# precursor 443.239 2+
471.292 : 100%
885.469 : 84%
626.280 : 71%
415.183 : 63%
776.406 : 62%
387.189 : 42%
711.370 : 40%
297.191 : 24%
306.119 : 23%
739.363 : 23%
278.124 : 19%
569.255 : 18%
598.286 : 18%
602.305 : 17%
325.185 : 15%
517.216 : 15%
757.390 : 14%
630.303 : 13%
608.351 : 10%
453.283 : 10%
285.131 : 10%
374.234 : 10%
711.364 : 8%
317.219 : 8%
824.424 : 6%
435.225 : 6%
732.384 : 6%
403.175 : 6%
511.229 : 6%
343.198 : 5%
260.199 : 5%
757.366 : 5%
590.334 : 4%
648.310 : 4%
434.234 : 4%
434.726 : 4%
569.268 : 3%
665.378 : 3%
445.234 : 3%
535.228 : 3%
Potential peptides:
1) HT[-18.0106]GHPGGIK 0.85
Molecular formula: C39H60N14O10
Cleavages seen: 7 of 8
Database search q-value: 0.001
From protein: Large ribosomal subunit protein uL13 (rplM, A0A0H3C7X8)
Residues: 79-87
Precursor neutral mass: 884.463 Da
Order not fixed by the main ion series: H1-T2
Ion assignments:
471.292 : 100% y5
885.469 : 84% p
626.280 : 71% b7
415.183 : 63% b4
776.406 : 62% ?
387.189 : 42% a4
711.370 : 40% a8
297.191 : 24% ?
306.119 : 23% ?
739.363 : 23% b8
278.124 : 19% b3
569.255 : 18% b6
598.286 : 18% a7
602.305 : 17% ?
325.185 : 15% int(PGGI)
517.216 : 15% ?
757.390 : 14% ?
630.303 : 13% ?
608.351 : 10% y6
453.283 : 10% ?
285.131 : 10% b6++
374.234 : 10% y4
711.364 : 8% ?
317.219 : 8% y3
824.424 : 6% ?
435.225 : 6% ?
732.384 : 6% ?
403.175 : 6% ?
511.229 : 6% ?
343.198 : 5% ?
260.199 : 5% y2
757.366 : 5% ?
590.334 : 4% ?
648.310 : 4% ?
434.234 : 4% p-H2O++
434.726 : 4% p-NH3++
569.268 : 3% ?
665.378 : 3% y7
445.234 : 3% ?
535.228 : 3% ?

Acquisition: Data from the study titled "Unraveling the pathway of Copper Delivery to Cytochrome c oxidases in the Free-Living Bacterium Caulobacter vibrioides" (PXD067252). Species: Caulobacter vibrioides NA1000. Sample details: strain: NA1000; material: whole cells. Proteins were cut into peptides with trypsin. Spectrometer: timsTOF Pro.